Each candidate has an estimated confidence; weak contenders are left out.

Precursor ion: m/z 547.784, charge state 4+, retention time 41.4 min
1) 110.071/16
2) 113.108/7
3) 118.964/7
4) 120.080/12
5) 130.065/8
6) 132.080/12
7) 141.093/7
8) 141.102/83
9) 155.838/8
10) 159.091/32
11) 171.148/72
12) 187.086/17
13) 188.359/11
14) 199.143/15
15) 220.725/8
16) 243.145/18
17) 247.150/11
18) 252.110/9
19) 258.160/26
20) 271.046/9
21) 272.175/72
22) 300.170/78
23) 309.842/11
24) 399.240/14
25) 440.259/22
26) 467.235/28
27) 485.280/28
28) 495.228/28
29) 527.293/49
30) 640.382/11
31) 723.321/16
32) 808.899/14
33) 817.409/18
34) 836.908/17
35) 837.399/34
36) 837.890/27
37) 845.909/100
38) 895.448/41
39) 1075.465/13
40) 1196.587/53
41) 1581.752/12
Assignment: IWVVGSVNHPEESNLSGHVK
Confidence: strong
PTMs: none
Formula: C97H150N28O30
Backbone bonds with an ion: 8 of 19
Source protein: Serine-threonine kinase receptor-associated protein (XIW1, Q9XI22)
Taxon: Arabidopsis thaliana
Neutral mass: 2187.107 Da
Residues the ladder does not order: I1-W2, S6-H9, P10-N14, G17-K20
Peak assignments:
m/z 440.259: y4
m/z 527.293: y5
m/z 640.382: y6
m/z 1196.587: y11
m/z 817.409: y15++
m/z 845.909: y16++
m/z 895.448: y17++
m/z 300.170: b2
m/z 399.240: b3
m/z 808.899: y15-NH3++
m/z 836.908: y16-H2O++
m/z 837.399: y16-NH3++
m/z 272.175: a2
m/z 171.148: int. VV-CO
m/z 199.143: int. VV
m/z 252.110: int. NH
m/z 110.071: imm(H)
m/z 159.091: imm(W)

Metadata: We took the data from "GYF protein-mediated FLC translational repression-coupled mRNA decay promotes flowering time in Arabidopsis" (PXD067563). The sample analysed here came from Arabidopsis thaliana. Proteins were cut into peptides with trypsin. MS2 spectra: HCD, acquired on Orbitrap Eclipse.